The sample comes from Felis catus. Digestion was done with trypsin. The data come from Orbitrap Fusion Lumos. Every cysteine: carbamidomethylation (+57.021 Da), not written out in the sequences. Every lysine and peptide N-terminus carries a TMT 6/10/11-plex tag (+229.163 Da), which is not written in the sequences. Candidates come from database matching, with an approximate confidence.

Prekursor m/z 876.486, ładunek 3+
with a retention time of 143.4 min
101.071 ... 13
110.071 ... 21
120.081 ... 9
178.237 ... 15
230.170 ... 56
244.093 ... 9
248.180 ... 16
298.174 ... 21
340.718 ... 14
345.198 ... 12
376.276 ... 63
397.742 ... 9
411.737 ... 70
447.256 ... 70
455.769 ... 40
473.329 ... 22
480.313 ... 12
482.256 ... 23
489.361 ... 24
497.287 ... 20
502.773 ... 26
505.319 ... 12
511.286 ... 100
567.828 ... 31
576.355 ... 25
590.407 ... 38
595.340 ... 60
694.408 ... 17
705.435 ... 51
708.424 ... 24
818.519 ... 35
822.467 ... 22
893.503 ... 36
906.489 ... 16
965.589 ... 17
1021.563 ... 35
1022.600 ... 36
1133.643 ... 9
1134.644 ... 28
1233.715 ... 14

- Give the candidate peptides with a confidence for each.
  #1 LHDINAQLVEDQGFLDTLK 0.99

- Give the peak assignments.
  376.276 is y1 | 489.361 is y2 | 590.407 is y3 | 705.435 is y4 | 818.519 is y5 | 965.589 is y6 | 1022.600 is y7 | 480.313 is b2 | 595.340 is b3 | 298.174 is b3^2+ | 708.424 is b4 | 822.467 is b5 | 411.737 is b5^2+ | 893.503 is b6 | 447.256 is b6^2+ | 1021.563 is b7 | 511.286 is b7^2+ | 1134.644 is b8 | 567.828 is b8^2+ | 1233.715 is b9 | 1133.643 is y8-NH3 | 502.773 is b7-NH3^2+ | 244.093 is int. DQ | 101.071 is Q immonium | 110.071 is H immonium | 120.081 is F immonium | 230.170 is whole tag

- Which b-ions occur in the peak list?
  b2, b3, b4, b5, b6, b7, b8 and b9.

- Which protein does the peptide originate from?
  AP complex subunit beta (AP1B1, A0ABI7ZF95), residues 148 to 166.

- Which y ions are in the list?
  y1, y2, y3, y4, y5, y6 and y7.

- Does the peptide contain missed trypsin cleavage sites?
  It has none.